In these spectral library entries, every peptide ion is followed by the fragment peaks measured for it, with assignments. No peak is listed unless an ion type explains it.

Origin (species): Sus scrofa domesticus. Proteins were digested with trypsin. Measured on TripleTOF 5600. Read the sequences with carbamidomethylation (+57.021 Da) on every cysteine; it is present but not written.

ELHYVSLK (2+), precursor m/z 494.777
(110.071;8) [H immonium]
(129.102;7) [y1-H2O]
(130.084;12) [y1-NH3]
(147.115;9) [y1]
(215.138;13) [a2]
(260.198;6) [y2]
(273.134;5) [int HY-CO]
(301.133;11) [int HY]
(347.229;8) [y3]
(362.181;21) [b3-H2O]
(373.715;43) [y6 2+]
(380.192;16) [b3]
(430.252;12) [y7 2+]
(446.298;8) [y4]
(485.774;100) [prec-H2O 2+]
(487.233;7) [int HYVS]
(525.254;7) [b4-H2O]
(543.252;6) [b4]
(609.366;35) [y5]
(711.344;20) [b6-H2O]
(729.359;8) [b6]
(746.423;33) [y6]
(824.422;7) [b7-H2O]
Certainty: very high, 99%